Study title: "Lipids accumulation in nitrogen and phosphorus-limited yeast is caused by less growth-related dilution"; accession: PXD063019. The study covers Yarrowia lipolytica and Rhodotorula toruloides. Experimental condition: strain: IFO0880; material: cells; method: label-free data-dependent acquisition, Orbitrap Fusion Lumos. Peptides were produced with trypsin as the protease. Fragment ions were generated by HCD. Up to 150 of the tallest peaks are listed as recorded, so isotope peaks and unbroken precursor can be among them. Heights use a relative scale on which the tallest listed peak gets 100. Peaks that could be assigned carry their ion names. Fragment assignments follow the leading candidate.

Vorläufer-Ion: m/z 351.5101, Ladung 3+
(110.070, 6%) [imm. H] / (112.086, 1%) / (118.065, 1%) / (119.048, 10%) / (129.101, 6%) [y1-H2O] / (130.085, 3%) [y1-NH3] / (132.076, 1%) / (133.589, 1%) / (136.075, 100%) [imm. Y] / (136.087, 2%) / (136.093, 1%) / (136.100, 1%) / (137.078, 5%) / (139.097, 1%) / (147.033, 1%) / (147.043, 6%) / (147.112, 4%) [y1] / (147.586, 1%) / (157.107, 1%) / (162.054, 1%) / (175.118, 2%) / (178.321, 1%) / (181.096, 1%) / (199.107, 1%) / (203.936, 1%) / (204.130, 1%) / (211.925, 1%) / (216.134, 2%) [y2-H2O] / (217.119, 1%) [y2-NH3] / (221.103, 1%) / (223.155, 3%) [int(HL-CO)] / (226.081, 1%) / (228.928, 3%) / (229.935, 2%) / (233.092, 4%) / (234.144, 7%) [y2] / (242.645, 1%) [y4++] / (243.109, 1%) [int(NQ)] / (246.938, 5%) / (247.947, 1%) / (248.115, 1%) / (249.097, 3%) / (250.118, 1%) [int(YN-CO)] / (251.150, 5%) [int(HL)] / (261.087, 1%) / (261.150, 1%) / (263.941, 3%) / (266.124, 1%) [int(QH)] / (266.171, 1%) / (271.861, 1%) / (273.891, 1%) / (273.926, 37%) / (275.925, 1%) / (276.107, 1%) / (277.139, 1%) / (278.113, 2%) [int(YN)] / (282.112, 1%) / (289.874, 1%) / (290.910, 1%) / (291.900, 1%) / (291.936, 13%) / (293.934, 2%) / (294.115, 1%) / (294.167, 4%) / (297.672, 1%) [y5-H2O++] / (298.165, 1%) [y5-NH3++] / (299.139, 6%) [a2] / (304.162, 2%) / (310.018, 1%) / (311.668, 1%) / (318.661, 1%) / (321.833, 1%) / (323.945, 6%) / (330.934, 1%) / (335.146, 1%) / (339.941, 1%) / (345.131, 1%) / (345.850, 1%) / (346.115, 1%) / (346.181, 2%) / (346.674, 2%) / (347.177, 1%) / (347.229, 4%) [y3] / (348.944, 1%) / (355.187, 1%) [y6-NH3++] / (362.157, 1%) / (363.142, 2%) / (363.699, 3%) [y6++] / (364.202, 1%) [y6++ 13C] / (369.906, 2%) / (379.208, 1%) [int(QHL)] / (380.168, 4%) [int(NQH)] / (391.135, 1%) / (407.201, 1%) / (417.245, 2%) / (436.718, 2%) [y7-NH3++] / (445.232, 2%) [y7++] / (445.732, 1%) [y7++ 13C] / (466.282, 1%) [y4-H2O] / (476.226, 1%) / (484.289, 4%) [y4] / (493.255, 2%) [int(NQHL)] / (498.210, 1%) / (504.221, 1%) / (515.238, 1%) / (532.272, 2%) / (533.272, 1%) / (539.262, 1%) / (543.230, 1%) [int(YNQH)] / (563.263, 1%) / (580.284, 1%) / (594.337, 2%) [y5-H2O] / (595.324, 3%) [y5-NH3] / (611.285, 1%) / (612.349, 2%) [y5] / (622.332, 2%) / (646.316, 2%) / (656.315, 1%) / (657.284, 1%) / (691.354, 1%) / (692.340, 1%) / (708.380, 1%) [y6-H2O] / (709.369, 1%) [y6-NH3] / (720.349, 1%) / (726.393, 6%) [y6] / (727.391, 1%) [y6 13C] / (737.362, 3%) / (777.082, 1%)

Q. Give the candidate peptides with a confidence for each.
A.
1. YYNQHLSK (confidence 99%)

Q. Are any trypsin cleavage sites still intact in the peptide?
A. There are none.